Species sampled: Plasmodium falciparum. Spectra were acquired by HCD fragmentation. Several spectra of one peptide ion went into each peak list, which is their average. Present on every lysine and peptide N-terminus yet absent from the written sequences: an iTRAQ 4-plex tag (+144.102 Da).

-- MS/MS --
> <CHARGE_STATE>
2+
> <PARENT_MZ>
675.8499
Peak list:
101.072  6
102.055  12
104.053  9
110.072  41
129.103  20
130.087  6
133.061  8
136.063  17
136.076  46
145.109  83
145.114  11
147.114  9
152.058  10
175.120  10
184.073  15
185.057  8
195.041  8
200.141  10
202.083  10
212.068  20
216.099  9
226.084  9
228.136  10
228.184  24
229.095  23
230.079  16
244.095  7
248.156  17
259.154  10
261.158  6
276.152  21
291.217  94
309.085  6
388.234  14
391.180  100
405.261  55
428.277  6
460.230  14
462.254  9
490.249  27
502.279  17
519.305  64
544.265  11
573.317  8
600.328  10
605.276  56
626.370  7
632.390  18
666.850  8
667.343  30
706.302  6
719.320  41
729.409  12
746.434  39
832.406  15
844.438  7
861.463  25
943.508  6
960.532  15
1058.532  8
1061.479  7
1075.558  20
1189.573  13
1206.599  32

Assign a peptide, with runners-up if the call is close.
MDVDNINNK (near certain, 99%)

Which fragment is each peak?
* 291.217 = y1
* 405.261 = y2
* 519.305 = y3
* 632.390 = y4
* 746.434 = y5
* 861.463 = y6
* 960.532 = y7
* 1075.558 = y8
* 276.152 = b1
* 391.180 = b2
* 490.249 = b3
* 605.276 = b4
* 719.320 = b5
* 832.406 = b6
* 388.234 = y2-NH3
* 502.279 = y3-NH3
* 729.409 = y5-NH3
* 844.438 = y6-NH3
* 943.508 = y7-NH3
* 1058.532 = y8-NH3
* 248.156 = a1
* 462.254 = a3
* 666.850 = prec-H2O^2
* 667.343 = prec-NH3^2
* 200.141 = int(NI-CO)
* 202.083 = int(DN-CO)
* 228.136 = int(NI)
* 229.095 = int(NN)
* 230.079 = int(DN)
* 104.053 = imm. M
* 145.109 = tag ion

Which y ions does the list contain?
y1, y2, y3, y4, y5, y6, y7 and y8.

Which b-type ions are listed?
b1, b2, b3, b4, b5 and b6.